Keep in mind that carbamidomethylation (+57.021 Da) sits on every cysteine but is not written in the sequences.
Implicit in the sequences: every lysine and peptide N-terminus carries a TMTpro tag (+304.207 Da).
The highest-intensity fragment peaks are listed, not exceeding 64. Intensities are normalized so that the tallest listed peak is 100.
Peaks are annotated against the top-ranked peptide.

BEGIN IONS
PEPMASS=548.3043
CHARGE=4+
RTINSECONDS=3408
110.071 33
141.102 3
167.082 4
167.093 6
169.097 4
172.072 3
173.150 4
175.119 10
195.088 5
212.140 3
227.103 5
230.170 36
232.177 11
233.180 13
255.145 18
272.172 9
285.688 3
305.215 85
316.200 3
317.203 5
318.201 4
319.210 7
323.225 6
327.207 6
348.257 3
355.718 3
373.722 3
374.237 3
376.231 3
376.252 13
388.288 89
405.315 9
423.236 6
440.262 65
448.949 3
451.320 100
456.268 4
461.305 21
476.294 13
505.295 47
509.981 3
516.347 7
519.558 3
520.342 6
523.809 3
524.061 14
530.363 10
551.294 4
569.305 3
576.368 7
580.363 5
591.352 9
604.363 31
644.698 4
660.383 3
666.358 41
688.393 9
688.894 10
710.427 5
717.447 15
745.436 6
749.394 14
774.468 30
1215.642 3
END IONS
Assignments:
ion	m/z
y1	175.119
y2	272.172
y4	440.262
y5	569.305
y6	666.358
b1	376.252
b2	505.295
b3	604.363
b4	717.447
b5	774.468
b6^2	456.268
y2-NH3	255.145
y4-NH3	423.236
y5-H2O	551.294
y7-H3PO4	749.394
y8-H3PO4^2	591.352
y10-H3PO4^2	688.393
a1	348.257
a3	576.368
p-H3PO4^4	523.809
internal PA-CO	141.102
internal GH-CO	167.093
internal PA	169.097
internal GH	195.088
internal PE	227.103
imm. H	110.071
intact tag	305.215
y10-H3PO4^2 iso1	688.894
Sequences that fit: {"AEVLGHKT(+79.97)PEPAPR": 0.99}
Modified residues: phosphorylation on T8; Chemical formula: C82[13C]14H159N22[15N]4O29P; Precursor mass error: +1.2 ppm; Intensity explained: 53%; Bonds covered: 11 of 13; From protein: Septin-9 (SEPTIN9, Q9UHD8); Position in protein: 135-148; Observed mass: 2189.188 Da

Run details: Taxon: Homo sapiens. The sample: material: cortical organoids. The protease used was trypsin. The instrument was Orbitrap Fusion Lumos, and the fragmentation method was HCD.